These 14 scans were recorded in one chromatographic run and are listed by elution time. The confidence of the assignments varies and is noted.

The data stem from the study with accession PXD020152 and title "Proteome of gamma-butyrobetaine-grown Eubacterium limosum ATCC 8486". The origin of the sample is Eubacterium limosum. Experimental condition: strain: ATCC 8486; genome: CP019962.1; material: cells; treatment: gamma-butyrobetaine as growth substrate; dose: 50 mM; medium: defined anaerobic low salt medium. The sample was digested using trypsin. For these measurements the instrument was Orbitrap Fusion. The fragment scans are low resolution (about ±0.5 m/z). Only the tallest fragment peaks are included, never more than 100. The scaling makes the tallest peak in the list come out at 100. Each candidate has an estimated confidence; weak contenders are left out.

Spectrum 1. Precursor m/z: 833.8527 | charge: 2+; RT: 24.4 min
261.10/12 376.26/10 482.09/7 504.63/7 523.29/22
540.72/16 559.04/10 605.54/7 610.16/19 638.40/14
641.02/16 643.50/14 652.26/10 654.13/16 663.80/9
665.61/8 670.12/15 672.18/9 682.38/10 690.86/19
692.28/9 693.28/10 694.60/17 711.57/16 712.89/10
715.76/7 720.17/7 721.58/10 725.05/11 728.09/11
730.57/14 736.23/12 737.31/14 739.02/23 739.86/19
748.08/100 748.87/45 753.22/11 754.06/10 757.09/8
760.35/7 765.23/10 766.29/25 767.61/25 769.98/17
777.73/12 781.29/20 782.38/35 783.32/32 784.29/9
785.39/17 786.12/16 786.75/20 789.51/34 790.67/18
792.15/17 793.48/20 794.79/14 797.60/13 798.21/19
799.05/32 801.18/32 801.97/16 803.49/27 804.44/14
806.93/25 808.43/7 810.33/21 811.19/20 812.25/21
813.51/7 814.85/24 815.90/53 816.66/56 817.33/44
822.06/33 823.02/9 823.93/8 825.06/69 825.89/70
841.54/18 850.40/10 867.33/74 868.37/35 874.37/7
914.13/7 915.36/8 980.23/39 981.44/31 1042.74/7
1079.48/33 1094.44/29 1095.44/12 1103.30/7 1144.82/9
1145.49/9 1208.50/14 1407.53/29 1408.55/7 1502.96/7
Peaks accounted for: 261.10 (y2); 376.26 (y3); 523.29 (y4); 638.40 (y5); 753.22 (y6); 810.33 (y7); 867.33 (y8); 980.23 (y9); 1094.44 (y10); 1208.50 (y11); 690.86 (y13^2+); 748.08 (y14^2+); 914.13 (b10); 736.23 (y6-NH3); 670.12 (b7-NH3); 782.38 (b8-H2O); 825.06 (parent-H2O^2+); 868.37 (y8 M+1); 1095.44 (y10 M+1)
First choice: ATNGN(deam)NNLGGDDFDNK (0.45); alternatively ATN(deam)GNNNLGGDDFDNK (0.40)

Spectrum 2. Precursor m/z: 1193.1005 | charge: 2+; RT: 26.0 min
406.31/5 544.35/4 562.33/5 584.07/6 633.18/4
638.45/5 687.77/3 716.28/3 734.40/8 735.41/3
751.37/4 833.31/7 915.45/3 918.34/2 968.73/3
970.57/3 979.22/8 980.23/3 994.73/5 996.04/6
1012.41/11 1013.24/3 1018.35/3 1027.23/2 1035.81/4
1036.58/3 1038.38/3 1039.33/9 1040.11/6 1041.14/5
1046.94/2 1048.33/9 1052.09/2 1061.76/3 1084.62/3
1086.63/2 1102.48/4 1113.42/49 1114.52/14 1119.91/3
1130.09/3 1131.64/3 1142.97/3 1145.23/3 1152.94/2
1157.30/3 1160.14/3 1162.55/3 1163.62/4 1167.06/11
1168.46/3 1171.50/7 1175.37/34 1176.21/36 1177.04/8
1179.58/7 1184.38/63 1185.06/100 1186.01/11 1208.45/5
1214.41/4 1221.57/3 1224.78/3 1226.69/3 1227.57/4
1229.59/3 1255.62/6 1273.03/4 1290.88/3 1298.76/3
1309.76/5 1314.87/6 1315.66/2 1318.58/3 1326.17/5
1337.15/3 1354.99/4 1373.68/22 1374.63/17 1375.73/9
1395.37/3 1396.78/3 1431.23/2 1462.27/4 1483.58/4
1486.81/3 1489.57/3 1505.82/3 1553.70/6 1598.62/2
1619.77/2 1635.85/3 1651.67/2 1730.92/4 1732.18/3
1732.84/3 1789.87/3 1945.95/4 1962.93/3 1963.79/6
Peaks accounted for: 406.31 (y4); 562.33 (y6); 633.18 (y7); 734.40 (y8); 833.31 (y9); 1373.68 (y14); 1730.92 (y17); 1012.41 (b9); 1651.67 (b15); 1048.33 (b20^2+); 716.28 (y8-H2O); 1171.50 (y12-NH3); 1298.76 (y13-H2O); 751.37 (b7-NH3); 1179.58 (b11-H2O); 1962.93 (b19-NH3); 1039.33 (b20-H2O^2+ or b20-NH3^2+); 1184.38 (parent-H2O^2+); 1185.06 (parent-NH3^2+); 735.41 (y8 M+1); 1013.24 (b9 M+1); 1374.63 (y14 M+1)
First choice: QSVNPELEDGKQNIVTAGVN(deam)GSK (0.50)

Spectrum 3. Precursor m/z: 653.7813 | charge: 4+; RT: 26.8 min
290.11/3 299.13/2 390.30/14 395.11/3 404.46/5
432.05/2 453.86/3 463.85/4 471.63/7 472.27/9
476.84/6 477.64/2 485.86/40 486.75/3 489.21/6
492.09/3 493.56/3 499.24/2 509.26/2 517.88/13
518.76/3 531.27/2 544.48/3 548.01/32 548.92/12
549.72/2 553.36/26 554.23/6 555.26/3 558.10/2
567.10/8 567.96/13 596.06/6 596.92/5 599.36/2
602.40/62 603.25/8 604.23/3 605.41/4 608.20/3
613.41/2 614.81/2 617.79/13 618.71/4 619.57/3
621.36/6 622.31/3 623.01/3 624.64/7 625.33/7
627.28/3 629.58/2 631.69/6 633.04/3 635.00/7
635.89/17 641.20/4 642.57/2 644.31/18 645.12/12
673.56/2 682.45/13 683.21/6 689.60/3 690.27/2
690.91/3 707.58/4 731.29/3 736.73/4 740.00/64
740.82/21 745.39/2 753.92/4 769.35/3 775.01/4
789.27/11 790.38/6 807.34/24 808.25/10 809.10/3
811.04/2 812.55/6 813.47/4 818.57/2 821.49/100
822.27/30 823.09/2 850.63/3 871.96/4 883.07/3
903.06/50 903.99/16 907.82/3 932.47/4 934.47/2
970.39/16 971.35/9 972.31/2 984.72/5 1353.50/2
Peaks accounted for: 290.11 (y2); 492.09 (y4); 621.36 (y5); 517.88 (y9^2+); 553.36 (y10^2+); 617.79 (y11^2+); 682.45 (y12^2+); 740.00 (y13^2+); 821.49 (y14^2+); 548.01 (y14^3+); 903.06 (y15^2+); 602.40 (y15^3+); 531.27 (b5); 644.31 (b6); 807.34 (b7); 970.39 (b8); 485.86 (b8^2+); 753.92 (b12^2+); 627.28 (b6-NH3); 789.27 (b13^2+ or b7-H2O); 622.31 (y5 M+1); 808.25 (b7 M+1); 971.35 (b8 M+1)
First choice: GDKDDLYYYDEEAGEVKESDDR selected as M+1 (0.99)

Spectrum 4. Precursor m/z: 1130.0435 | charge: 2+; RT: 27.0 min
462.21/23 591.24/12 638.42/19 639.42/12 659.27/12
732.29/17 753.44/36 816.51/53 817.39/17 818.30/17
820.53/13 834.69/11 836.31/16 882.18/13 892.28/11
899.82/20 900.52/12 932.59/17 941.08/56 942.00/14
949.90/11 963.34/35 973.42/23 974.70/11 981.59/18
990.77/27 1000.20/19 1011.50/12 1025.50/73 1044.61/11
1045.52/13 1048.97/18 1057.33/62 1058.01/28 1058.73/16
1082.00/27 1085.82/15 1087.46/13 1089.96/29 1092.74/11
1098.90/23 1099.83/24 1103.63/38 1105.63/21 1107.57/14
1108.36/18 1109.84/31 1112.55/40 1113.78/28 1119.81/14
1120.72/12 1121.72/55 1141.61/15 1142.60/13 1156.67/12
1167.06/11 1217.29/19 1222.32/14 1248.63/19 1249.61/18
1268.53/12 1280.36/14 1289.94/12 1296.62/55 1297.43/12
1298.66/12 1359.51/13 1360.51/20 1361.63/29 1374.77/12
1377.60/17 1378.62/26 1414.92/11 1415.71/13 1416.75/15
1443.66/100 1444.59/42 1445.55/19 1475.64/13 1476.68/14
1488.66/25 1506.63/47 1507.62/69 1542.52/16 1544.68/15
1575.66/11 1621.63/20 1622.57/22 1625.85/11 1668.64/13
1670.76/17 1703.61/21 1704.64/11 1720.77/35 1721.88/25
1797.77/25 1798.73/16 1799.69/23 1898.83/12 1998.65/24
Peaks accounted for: 462.21 (y4); 591.24 (y5); 816.51 (y7); 963.34 (y8); 1248.63 (y10); 1377.60 (y11); 1506.63 (y12); 1621.63 (y13); 1720.77 (y14); 638.42 (b6); 753.44 (b7); 1011.50 (b9); 1296.62 (b11); 1443.66 (b12); 1668.64 (b14); 1797.77 (b15); 1898.83 (b16); 1488.66 (y12-H2O); 817.39 (y7 M+1); 1249.61 (y10 M+1); 1297.43 (b11 M+1); 1444.59 (b12 M+1); 1622.57 (y13 M+1); 1721.88 (y14 M+1); 1798.73 (b15 M+1)
First choice: PIAQEVDEEERFPQETVDK (0.99)

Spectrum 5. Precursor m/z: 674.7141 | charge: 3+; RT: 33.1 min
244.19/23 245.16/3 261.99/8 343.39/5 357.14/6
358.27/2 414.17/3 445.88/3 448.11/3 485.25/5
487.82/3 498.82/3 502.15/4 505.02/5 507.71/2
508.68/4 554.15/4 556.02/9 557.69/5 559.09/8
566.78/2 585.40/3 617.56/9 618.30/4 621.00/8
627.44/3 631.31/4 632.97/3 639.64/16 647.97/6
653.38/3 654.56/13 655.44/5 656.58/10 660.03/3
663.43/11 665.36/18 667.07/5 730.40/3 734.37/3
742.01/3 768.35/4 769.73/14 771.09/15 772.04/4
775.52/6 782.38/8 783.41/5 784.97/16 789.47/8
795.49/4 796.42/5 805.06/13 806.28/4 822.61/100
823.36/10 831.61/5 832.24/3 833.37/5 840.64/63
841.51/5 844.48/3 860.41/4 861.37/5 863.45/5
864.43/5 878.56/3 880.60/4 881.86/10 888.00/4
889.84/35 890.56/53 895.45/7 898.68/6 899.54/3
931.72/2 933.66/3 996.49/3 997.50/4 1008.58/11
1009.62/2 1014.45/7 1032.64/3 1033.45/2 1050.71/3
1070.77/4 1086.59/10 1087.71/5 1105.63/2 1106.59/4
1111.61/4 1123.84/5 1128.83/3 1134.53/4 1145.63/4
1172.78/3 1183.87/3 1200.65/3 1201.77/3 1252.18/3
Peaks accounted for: 244.19 (y2); 414.17 (y4); 485.25 (y5); 771.09 (y8); 1014.45 (y10); 782.38 (b7); 895.45 (b8); 1008.58 (b9); 769.73 (b14^2+); 805.06 (b15^2+); 840.64 (b16^2+); 889.84 (b17^2+); 617.56 (b11-H2O^2+); 772.04 (y8 M+1); 783.41 (b7 M+1); 1009.62 (b9 M+1)
First choice: LLNQAQ(deam)LLLDQTNAAAVPK (0.75); alternatively LLNQ(deam)AQLLLDQTNAAAVPK (0.15)

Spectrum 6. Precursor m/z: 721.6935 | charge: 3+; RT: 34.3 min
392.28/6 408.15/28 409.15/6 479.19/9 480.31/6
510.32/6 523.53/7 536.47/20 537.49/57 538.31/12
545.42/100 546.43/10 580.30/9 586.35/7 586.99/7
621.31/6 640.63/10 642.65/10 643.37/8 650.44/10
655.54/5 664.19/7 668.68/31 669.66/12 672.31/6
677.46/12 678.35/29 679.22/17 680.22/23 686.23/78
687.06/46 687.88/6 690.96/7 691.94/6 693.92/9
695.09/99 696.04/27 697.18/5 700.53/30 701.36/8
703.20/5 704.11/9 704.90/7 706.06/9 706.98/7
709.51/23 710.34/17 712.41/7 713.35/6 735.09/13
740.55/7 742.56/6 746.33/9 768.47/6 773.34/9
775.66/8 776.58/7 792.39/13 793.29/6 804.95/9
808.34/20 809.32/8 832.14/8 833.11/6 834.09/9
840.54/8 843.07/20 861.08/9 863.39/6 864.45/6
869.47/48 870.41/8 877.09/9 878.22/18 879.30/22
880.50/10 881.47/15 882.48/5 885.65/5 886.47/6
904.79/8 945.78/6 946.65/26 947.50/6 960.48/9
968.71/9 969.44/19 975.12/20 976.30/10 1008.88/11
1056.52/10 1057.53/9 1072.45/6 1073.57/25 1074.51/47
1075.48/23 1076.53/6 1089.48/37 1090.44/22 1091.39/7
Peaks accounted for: 408.15 (y3); 479.19 (y4); 580.30 (y5); 695.09 (y6); 808.34 (y7); 879.30 (y8); 1089.48 (y10); 545.42 (y10^2+); 709.51 (y13^2+); 840.54 (y15^2+); 904.79 (y16^2+); 746.33 (b6); 1074.51 (b9); 537.49 (b9^2+); 735.09 (b13^2+); 792.39 (b14^2+); 843.07 (b15^2+); 1008.88 (b18^2+); 869.47 (b16-H2O^2+); 678.35 (b12^2+ or y6-NH3); 409.15 (y3 M+1); 696.04 (y6 M+1); 809.32 (y7 M+1); 880.50 (y8 M+1); 1075.48 (b9 M+1); 1090.44 (y10 M+1)
First choice: LLQEN(deam)FDNVPLALDTANM(ox)K (0.80); alternatively LLQ(deam)ENFDNVPLALDTANM(ox)K (0.10); alternatively LLQENFDN(deam)VPLALDTANM(ox)K (0.05)

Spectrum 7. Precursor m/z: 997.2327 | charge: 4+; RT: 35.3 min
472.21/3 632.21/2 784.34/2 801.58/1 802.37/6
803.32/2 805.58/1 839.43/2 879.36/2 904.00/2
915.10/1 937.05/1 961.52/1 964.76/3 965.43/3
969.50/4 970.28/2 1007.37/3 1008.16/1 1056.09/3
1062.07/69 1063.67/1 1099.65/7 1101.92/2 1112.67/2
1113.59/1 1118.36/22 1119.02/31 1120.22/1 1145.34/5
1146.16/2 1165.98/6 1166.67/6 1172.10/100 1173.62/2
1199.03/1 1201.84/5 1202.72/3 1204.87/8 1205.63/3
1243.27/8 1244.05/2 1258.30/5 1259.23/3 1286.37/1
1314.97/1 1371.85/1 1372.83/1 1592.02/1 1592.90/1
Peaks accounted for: 1145.34 (y20^2+); 1201.84 (y21^2+); 1258.30 (y22^2+); 969.50 (y25^3+); 1007.37 (y26^3+); 1118.36 (y29^3+); 1204.87 (y31^3+); 1243.27 (y32^3+); 472.21 (b5); 802.37 (b8); 965.43 (b9); 784.34 (b8-H2O); 803.32 (b8 M+1)
First choice: GAEDVC(cam)GIYNYNIILSNTDFDHEKEQNSLGVLVEK selected as M+2 (0.90)

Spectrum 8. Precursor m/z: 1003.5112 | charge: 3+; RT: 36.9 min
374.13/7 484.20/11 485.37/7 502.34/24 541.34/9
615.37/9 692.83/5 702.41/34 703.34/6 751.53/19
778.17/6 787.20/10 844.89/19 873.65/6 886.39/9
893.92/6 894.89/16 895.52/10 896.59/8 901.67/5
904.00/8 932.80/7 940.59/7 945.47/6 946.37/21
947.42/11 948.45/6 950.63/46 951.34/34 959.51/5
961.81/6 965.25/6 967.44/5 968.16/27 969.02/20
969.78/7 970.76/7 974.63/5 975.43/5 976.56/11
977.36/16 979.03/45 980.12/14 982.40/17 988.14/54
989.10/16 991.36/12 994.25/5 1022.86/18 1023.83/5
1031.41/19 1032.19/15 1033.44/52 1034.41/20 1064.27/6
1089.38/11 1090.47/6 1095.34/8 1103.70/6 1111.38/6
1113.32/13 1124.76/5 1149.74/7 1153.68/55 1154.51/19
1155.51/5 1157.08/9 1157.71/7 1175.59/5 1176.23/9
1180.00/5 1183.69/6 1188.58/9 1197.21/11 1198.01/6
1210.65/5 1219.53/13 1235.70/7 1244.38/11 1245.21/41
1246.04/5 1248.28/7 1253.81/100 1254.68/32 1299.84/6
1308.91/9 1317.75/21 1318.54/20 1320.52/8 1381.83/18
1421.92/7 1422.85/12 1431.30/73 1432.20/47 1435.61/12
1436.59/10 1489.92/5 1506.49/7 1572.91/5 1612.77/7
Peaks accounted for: 374.13 (y3); 502.34 (y4); 615.37 (y5); 702.41 (y6); 946.37 (y8); 1033.44 (y9); 1219.53 (y10); 1320.52 (y11); 1435.61 (y12); 1157.08 (y22^2+); 950.63 (y28^3+); 751.53 (b17^2+); 1572.91 (b18); 787.20 (b18^2+); 844.89 (b19^2+); 894.89 (b20^2+); 988.14 (b21^2+); 1031.41 (b22^2+); 1089.38 (b23^2+); 1153.68 (b24^2+); 1197.21 (b25^2+); 1253.81 (b26^2+); 1317.75 (b27^2+); 1381.83 (b28^2+); 1431.30 (b29^2+); 484.20 (y4-H2O); 979.03 (b21-H2O^2+); 703.34 (y6 M+1); 947.42 (y8 M+1); 1034.41 (y9 M+1); 1436.59 (y12 M+1)
First choice: SAAGAHLSPIGNIAAAVADTWSN(deam)ESIQQVK selected as M+1 (0.85)

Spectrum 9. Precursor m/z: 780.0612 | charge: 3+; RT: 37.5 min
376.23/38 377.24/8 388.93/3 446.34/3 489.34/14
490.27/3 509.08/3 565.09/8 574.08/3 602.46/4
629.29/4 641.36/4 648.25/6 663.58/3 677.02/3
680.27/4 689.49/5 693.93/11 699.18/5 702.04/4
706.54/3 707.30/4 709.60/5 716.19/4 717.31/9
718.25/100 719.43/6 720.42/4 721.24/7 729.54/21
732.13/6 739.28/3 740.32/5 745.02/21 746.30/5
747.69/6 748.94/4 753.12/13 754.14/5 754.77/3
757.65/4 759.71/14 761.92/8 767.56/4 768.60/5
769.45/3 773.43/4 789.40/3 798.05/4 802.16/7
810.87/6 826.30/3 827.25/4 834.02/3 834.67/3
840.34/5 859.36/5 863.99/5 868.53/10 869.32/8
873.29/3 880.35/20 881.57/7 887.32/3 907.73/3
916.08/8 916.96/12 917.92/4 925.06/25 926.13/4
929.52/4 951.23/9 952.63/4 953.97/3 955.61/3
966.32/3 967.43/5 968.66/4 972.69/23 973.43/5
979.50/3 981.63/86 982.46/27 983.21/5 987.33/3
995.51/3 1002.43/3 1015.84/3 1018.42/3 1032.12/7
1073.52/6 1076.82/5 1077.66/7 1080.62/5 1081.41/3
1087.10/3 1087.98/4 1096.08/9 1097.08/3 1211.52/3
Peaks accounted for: 376.23 (y3); 489.34 (y4); 717.31 (y6); 880.35 (y7); 951.23 (y8); 1080.62 (y9); 641.36 (b6); 693.93 (b12^2+); 729.54 (b13^2+); 868.53 (b15^2+); 925.06 (b16^2+); 981.63 (b17^2+); 916.08 (b16-H2O^2+); 1096.08 (b19^2+ or y19-H2O^2+); 377.24 (y3 M+1); 490.27 (y4 M+1)
First choice: KNGVLEEATWEEAYDLITQK selected as M+1 (0.99)

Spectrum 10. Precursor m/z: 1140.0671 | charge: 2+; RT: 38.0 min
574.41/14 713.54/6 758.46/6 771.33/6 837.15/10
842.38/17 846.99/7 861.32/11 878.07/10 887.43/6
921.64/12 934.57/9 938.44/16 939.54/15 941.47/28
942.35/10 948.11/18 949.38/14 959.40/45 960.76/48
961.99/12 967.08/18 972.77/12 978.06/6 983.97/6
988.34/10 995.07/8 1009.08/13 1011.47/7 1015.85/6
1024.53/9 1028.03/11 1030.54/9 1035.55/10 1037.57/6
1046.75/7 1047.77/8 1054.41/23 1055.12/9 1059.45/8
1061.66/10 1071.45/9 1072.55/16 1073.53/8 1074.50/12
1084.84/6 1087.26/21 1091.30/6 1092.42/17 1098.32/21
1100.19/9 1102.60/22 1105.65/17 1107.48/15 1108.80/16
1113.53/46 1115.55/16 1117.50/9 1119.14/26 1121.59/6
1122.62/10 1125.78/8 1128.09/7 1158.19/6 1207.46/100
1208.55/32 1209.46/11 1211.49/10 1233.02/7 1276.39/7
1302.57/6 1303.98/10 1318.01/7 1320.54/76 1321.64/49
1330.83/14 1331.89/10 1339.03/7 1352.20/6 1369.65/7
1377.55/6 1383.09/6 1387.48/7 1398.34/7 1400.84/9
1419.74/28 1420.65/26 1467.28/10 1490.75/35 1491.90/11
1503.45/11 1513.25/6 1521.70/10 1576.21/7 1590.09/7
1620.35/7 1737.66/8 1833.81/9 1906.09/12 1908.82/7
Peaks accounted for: 574.41 (y5); 758.46 (y7); 921.64 (y8); 1035.55 (y9); 1092.42 (y10); 1207.46 (y11); 1320.54 (y12); 1419.74 (y13); 1490.75 (y14); 959.40 (b9); 1072.55 (b10); 1521.70 (b14); 1833.81 (b17); 1074.50 (y10-H2O); 1302.57 (y12-H2O); 771.33 (b7-H2O); 842.38 (b8-H2O); 941.47 (b9-H2O); 1054.41 (b10-H2O); 1073.53 (b10 M+1); 1208.55 (y11 M+1); 1321.64 (y12 M+1); 1420.65 (y13 M+1); 1491.90 (y14 M+1)
First choice: SLQDVDMAVIN(deam)GNYALQADLK (0.99)

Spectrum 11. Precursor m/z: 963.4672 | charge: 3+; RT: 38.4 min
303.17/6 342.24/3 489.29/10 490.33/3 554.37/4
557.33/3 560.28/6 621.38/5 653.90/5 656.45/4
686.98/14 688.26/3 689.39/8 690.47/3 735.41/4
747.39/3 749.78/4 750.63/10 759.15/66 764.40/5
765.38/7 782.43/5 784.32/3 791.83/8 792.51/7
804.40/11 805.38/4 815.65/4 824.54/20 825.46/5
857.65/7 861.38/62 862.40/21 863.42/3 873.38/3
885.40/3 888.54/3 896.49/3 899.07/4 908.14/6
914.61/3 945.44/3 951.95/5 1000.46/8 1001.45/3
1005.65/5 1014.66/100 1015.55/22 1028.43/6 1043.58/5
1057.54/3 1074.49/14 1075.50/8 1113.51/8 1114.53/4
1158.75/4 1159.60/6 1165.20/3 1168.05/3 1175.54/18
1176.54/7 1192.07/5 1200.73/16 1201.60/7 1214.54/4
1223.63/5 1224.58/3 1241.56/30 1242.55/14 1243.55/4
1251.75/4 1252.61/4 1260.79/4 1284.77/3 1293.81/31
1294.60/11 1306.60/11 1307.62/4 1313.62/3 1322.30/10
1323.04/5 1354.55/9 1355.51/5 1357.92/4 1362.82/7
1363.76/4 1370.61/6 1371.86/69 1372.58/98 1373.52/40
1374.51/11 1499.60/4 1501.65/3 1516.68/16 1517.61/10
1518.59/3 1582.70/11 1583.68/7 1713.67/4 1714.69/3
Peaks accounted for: 303.17 (y3); 489.29 (y4); 560.28 (y5); 689.39 (y6); 804.40 (y7); 861.38 (y8); 1074.49 (y10); 1175.54 (y11); 1306.60 (y12); 1516.68 (y14); 759.15 (y14^2+); 824.54 (y15^2+); 888.54 (y16^2+); 1168.05 (y21^2+); 1260.79 (y23^2+); 554.37 (b6); 784.32 (b8); 885.40 (b9); 1000.46 (b10); 1113.51 (b11); 1241.56 (b12); 1372.58 (b13); 686.98 (b13^2+); 735.41 (b14^2+); 1582.70 (b15); 791.83 (b15^2+); 1014.66 (b19^2+); 1165.20 (b22^2+); 1200.73 (b23^2+); 1293.81 (b24^2+); 1322.30 (b25^2+); 1371.86 (b26^2+); 1354.55 (b13-H2O); 490.33 (y4 M+1); 690.47 (y6 M+1); 805.38 (y7 M+1); 862.40 (y8 M+1); 1001.45 (b10 M+1); 1075.50 (y10 M+1); 1114.53 (b11 M+1); 1176.54 (y11 M+1); 1242.55 (b12 M+1); 1307.62 (y12 M+1); 1355.51 (b13-H2O M+1); 1373.52 (b13 M+1); 1517.61 (y14 M+1); 1583.68 (b15 M+1)
First choice: LAALGQN(deam)DTDLQMPIMTNVGDEAWGVK (0.95)

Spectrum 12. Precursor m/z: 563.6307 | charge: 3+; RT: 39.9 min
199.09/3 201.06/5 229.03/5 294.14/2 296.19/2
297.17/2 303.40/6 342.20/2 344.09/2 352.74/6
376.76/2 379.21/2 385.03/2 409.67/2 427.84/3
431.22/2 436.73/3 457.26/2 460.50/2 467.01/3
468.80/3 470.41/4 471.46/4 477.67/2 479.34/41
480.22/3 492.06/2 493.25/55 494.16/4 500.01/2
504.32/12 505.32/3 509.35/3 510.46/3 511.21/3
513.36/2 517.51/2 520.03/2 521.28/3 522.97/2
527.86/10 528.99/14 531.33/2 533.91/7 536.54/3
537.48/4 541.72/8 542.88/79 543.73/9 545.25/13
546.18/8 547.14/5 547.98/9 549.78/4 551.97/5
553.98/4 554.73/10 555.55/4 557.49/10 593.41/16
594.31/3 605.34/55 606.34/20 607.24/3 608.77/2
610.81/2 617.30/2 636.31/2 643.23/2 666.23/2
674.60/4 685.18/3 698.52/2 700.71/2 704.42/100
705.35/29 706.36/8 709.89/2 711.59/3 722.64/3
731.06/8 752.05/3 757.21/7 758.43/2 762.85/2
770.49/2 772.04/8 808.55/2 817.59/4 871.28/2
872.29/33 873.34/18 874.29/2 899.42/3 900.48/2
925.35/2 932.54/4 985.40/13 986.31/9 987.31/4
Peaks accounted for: 504.32 (y4); 605.34 (y5); 704.42 (y6); 817.59 (y7); 932.54 (y8); 229.03 (b2); 872.29 (b8); 985.40 (b9); 493.25 (b9^2+); 542.88 (b10^2+); 593.41 (b11^2+); 201.06 (a2); 505.32 (y4 M+1); 606.34 (y5 M+1); 705.35 (y6 M+1); 873.34 (b8 M+1); 986.31 (b9 M+1)
First choice: N(deam)LLDDGQDIVTPLFK (0.95)

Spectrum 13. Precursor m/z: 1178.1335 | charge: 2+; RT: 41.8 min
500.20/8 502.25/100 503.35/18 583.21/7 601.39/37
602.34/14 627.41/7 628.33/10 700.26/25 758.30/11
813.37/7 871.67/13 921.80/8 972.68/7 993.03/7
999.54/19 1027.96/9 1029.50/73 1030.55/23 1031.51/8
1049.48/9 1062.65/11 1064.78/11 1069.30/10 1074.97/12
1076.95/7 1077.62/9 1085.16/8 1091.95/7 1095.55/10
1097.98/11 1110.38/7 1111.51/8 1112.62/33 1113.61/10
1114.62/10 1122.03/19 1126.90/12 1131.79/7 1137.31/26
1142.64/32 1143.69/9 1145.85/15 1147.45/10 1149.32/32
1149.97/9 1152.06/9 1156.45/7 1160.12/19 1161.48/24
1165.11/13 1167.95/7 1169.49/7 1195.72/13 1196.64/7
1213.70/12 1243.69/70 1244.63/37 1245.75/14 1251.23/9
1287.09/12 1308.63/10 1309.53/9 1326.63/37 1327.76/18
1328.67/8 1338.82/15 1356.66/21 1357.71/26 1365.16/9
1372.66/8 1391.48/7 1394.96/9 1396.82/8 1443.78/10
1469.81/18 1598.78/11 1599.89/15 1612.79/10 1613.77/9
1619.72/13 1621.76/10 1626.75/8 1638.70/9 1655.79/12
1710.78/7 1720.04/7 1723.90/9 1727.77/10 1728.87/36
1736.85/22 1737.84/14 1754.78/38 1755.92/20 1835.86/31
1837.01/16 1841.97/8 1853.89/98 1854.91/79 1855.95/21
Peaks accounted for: 502.25 (y4); 601.39 (y5); 700.26 (y6); 813.37 (y7); 1029.50 (y9); 1142.64 (y10); 1243.69 (y11); 1356.66 (y12); 1469.81 (y13); 1598.78 (y14); 1727.77 (y15); 628.33 (b6); 999.54 (b9); 1112.62 (b10); 1213.70 (b11); 1326.63 (b12); 1655.79 (b15); 1754.78 (b16); 1853.89 (b17); 583.21 (y5-H2O); 1710.78 (y15-NH3); 1095.55 (b10-NH3); 1195.72 (b11-H2O); 1308.63 (b12-H2O); 1736.85 (b16-H2O); 1835.86 (b17-H2O); 503.35 (y4 M+1); 602.34 (y5 M+1); 1030.55 (y9 M+1); 1113.61 (b10 M+1); 1143.69 (y10 M+1); 1244.63 (y11 M+1); 1309.53 (b12-H2O M+1); 1327.76 (b12 M+1); 1755.92 (b16 M+1); 1837.01 (b17-H2O M+1); 1854.91 (b17 M+1)
First choice: IQN(deam)SAIEELITLDTLVVPEEK (0.35); alternatively IQ(deam)NSAIEELITLDTLVVPEEK (0.15)

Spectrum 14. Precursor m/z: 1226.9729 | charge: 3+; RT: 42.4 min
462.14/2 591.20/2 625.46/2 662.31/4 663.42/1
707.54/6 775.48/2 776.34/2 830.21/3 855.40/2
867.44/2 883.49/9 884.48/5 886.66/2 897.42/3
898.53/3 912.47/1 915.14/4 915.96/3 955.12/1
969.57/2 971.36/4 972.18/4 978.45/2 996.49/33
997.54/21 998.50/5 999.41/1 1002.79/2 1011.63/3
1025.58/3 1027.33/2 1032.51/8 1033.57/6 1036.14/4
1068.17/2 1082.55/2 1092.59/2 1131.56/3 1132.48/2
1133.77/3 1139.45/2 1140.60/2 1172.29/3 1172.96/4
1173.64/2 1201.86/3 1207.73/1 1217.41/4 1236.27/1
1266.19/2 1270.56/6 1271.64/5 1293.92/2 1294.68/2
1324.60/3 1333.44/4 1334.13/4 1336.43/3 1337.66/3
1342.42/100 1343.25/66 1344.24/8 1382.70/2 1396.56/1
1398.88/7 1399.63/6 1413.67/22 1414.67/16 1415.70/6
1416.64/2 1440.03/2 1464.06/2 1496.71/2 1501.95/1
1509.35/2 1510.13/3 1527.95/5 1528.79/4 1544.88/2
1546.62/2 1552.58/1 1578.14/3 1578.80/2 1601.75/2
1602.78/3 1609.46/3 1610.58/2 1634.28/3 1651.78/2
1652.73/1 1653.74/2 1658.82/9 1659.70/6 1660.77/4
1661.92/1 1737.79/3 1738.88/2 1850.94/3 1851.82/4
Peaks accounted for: 662.31 (y6); 1032.51 (y10); 1131.56 (y11); 1413.67 (y14); 1658.82 (y17); 915.14 (y19^2+); 1172.29 (y23^2+); 1342.42 (y27^2+); 1398.88 (y28^2+); 1527.95 (y30^2+); 625.46 (b6); 883.49 (b8); 996.49 (b9); 1496.71 (b14); 1737.79 (b16); 1850.94 (b17); 1068.17 (b21^2+); 1509.35 (b30^2+); 1609.46 (b32^2+); 663.42 (y6 M+1); 884.48 (b8 M+1); 997.54 (b9 M+1); 1033.57 (y10 M+1); 1132.48 (y11 M+1); 1414.67 (y14 M+1); 1659.70 (y17 M+1); 1738.88 (b16 M+1); 1851.82 (b17 M+1)
First choice: VAELIVEEIPN(deam)GAC(cam)LQLGIGGMPNAVGSLIAESDLK (0.90)